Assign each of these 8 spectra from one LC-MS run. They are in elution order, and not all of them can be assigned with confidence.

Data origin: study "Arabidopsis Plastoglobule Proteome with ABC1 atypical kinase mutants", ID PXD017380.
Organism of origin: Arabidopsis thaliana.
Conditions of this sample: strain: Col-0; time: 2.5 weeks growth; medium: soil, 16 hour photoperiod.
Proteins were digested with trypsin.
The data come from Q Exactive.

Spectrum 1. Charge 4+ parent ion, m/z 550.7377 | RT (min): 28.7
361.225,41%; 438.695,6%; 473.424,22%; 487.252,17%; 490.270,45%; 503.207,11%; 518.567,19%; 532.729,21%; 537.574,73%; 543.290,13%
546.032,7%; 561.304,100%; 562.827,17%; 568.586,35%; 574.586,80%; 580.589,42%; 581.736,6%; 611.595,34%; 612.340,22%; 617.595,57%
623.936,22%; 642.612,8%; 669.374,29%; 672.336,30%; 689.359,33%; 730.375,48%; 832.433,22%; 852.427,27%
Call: ETTEEGSGEKFEYQAEVSR with an aluminium ion in place of three protons (+23.958 Da) (unlocalised)
Probability: 90%
Labelled peaks:
361.225  y3
490.270  y4
503.207  y8 2+
518.567  y13 3+
537.574  y14 3+
543.290  y5-H2O
561.304  y5
580.589  y15 3+
672.336  y6-NH3
689.359  y6
852.427  y7

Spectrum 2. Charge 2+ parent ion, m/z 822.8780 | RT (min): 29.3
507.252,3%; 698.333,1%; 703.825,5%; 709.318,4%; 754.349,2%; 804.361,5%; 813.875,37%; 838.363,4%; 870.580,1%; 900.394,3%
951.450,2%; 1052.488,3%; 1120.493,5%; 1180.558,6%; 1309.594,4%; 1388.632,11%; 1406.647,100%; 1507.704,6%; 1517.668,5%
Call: HTPEGATLESDW(ox)SAK
Probability: 70%
Labelled peaks:
507.252  y4
703.825  y13 2+
709.318  y6
754.349  y14 2+
813.875  prec-H2O 2+
838.363  y7
951.450  y8
1052.488  y9
1120.493  b11-H2O
1180.558  y11
1309.594  y12
1388.632  y13-H2O
1406.647  y13
1507.704  y14

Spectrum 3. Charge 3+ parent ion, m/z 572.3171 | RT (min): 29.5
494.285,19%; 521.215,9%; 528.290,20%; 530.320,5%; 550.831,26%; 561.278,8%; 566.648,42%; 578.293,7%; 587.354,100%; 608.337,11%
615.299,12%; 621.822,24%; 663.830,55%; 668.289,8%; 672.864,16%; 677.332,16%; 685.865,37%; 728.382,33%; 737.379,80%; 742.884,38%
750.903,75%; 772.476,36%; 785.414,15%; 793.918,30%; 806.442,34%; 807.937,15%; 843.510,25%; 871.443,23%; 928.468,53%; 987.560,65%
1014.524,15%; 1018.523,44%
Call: KLEEDLGSAK(cam)GEILR
Probability: 75%
Labelled peaks:
494.285  y9 2+
530.320  y4
550.831  y10 2+
566.648  prec-NH3 3+
587.354  y5
608.337  y11 2+
615.299  b5
672.864  y12 2+
728.382  b6
737.379  y13 2+
772.476  y6
785.414  b7
793.918  y14 2+
843.510  y7
987.560  y9

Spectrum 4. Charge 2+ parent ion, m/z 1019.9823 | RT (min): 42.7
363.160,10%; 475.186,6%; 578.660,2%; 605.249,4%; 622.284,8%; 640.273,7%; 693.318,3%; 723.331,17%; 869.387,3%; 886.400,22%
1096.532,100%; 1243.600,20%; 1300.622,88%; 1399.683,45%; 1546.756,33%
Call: NYSQFVGFPIYTW(diox)QEK
Probability: 85%
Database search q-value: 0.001
Labelled peaks:
622.284  y4
640.273  b5
723.331  y5
886.400  y6
1096.532  y8
1243.600  y9
1300.622  y10
1399.683  y11
1546.756  y12

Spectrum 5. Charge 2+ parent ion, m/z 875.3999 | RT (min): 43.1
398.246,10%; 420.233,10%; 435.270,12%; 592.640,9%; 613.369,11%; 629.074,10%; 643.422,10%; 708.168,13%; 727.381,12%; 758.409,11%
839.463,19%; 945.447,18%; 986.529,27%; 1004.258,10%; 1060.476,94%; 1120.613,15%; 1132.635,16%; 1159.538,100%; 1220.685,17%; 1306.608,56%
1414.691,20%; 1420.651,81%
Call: NSQNFVDW(diox)YEFLR
Probability: 90%
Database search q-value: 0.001; Taxon: Arabidopsis thaliana
Labelled peaks:
435.270  y3
727.381  y5
945.447  y6
1060.476  y7
1159.538  y8
1306.608  y9
1420.651  y10

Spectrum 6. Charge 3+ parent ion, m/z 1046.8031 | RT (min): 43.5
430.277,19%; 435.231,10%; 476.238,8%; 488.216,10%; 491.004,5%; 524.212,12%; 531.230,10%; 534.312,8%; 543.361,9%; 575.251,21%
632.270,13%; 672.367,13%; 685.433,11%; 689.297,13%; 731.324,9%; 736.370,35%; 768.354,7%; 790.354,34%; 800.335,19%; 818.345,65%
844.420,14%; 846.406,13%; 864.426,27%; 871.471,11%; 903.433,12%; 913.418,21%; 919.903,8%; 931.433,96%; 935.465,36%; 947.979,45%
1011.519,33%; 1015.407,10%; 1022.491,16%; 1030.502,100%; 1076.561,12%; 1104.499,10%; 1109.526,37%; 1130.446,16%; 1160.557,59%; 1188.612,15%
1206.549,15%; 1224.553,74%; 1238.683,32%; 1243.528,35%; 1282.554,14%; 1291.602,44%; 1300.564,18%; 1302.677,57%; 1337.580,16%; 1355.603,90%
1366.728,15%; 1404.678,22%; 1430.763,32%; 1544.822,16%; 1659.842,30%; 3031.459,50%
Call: QM(diox)VTTFGMSDIGPWSLMDSSAQSDVIM(ox)R
Probability: 30%
Labelled peaks:
435.231  y3
534.312  y4
575.251  b5-H2O
672.367  y6-CH4SO
736.370  y6
846.406  y7-H2O
864.426  y7
935.465  y8
1015.407  b9
1022.491  y9
1109.526  y10
1130.446  b10
1160.557  y11-CH4SO
1206.549  y11-H2O
1224.553  y11
1243.528  b11
1282.554  b12-H2O
1291.602  y12-CH4SO
1300.564  b12
1337.580  y12-H2O
1355.603  y12
1404.678  y13-CH4SO

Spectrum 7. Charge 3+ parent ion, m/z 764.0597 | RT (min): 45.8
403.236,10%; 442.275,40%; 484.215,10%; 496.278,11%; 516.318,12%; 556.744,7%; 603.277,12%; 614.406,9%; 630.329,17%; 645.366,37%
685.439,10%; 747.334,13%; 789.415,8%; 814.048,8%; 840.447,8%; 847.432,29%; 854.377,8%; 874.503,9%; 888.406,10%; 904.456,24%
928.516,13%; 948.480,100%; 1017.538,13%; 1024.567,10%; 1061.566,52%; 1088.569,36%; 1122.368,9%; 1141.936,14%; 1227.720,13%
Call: LDPAVYGDPTSLITW(ox)EIVER
Probability: 40%
Labelled peaks:
403.236  y3
496.278  b5
516.318  y4
603.277  int(PAVYGD)
645.366  y5
847.432  y6
948.480  y7
1061.566  y8

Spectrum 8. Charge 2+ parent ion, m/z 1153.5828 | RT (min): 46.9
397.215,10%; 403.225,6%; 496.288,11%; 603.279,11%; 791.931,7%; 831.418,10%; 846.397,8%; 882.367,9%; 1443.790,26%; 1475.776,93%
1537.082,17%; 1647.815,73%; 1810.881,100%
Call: LDPAVYGDPTSLITW(diox)EIVER
Probability: 35%
Labelled peaks:
397.215  b4
403.225  y3
603.279  int(PAVYGD)
846.397  y6-NH3
1475.776  y12
1647.815  y14
1810.881  y15